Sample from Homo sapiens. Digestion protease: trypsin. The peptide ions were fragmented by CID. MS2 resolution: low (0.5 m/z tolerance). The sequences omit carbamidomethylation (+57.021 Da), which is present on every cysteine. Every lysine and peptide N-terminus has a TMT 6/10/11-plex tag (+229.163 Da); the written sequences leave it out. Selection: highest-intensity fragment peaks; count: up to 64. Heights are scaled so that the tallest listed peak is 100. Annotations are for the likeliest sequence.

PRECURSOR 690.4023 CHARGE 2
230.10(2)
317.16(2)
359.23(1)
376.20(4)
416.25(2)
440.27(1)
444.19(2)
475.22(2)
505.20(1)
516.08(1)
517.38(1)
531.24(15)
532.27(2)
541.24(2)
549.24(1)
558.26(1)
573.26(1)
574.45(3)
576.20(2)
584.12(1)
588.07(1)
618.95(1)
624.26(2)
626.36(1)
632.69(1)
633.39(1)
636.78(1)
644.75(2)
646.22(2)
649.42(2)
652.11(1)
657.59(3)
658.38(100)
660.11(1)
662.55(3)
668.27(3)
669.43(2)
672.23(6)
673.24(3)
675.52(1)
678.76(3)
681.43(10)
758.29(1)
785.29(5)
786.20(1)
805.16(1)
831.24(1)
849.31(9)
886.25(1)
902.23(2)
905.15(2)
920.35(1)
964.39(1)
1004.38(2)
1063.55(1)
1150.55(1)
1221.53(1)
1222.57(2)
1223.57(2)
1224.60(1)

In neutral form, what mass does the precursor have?
Computed: 1378.790 Da. Method: (m/z − 1.00728) × 2.

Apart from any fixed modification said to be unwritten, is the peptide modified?
Yes, list oxidation on M7.

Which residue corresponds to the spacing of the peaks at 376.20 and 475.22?
That is a gap of 99.02, so it matches valine (V) (residue mass 99.07).

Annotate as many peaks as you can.
b3 531.24, prec-H2O++ 681.43, y6 849.31, y1 376.20, y2 475.22

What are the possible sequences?
1. SVDGGLM(ox)VK - 99%

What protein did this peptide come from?
Afadin (AFDN, P55196), residues 512 to 520.

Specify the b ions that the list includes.
b3.

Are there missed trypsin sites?
No site was missed.

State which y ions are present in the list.
y1, y2 and y6.